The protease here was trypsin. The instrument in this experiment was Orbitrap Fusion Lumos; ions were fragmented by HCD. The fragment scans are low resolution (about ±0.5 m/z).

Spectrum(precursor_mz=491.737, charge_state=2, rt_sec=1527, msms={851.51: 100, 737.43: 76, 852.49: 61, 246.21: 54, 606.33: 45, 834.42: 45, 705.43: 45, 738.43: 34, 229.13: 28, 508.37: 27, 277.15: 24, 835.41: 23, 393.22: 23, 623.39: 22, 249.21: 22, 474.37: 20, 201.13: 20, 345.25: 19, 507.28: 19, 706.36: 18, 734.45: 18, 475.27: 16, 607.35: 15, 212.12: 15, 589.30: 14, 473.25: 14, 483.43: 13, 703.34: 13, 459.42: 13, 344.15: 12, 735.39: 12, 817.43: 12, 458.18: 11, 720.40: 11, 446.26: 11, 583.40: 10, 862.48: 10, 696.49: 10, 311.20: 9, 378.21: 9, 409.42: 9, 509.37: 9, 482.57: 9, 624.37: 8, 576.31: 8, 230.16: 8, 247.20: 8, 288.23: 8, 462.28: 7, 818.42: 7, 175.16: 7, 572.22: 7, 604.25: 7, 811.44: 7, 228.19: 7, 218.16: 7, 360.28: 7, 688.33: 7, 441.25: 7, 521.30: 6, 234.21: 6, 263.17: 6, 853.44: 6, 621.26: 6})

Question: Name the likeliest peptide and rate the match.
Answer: MNNDYVVK
Confidence: very high, 99%

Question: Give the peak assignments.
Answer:
218.16: a2
229.13: b2-NH3
246.21: y2
345.25: y3
360.28: b3
458.18: b4-NH3
508.37: y4
509.37: y4 iso1
606.33: y5-NH3
607.35: y5-NH3 iso1
621.26: b5-NH3
623.39: y5
624.37: y5 iso1
720.40: y6-NH3 or b6-NH3
737.43: y6
738.43: y6 iso1
834.42: y7-NH3
835.41: y7-NH3 iso1
851.51: y7
852.49: y7 iso1

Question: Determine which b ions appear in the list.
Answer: b3.

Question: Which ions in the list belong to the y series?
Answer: y2, y3, y4, y5, y6 and y7.